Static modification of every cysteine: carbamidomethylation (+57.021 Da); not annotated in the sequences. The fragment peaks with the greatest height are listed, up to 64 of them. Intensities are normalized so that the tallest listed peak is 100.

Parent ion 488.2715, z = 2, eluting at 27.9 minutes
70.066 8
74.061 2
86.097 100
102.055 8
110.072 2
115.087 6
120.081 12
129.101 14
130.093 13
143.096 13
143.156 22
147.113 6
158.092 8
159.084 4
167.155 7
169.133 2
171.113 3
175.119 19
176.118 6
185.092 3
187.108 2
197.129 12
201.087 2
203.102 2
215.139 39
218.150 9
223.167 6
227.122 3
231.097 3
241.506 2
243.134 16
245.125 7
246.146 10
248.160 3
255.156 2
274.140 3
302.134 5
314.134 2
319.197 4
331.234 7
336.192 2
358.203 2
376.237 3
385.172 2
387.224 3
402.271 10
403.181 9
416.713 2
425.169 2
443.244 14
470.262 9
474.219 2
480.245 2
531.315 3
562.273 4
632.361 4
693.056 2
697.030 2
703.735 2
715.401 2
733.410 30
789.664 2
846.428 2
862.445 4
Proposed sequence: IETTEALAK
ID confidence: 0.99
Mass error: +0.0 ppm
Backbone bonds with an ion: 8 of 8
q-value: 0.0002
Neutral mass: 974.528 Da
Order not shown by the fragments: none
Assigned peaks: 74.061 -> immonium T | 86.097 -> immonium L/I | 102.055 -> immonium E | 129.101 -> y1-H2O | 147.113 -> y1 | 185.092 -> internal-TT-H2O | 201.087 -> internal-EA | 203.102 -> internal-TT | 215.139 -> a2 | 218.150 -> y2 | 231.097 -> internal-ET | 243.134 -> b2 | 302.134 -> internal-TEA | 331.234 -> y3 | 358.203 -> y7-H2O++ | 402.271 -> y4 | 403.181 -> internal-TTEA | 531.315 -> y5 | 632.361 -> y6 | 715.401 -> y7-H2O | 733.410 -> y7 | 862.445 -> y8

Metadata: Sample conditions: organism: Physcomitrella patens. The proteins had been digested by trypsin. Note that the instrument was Q Exactive.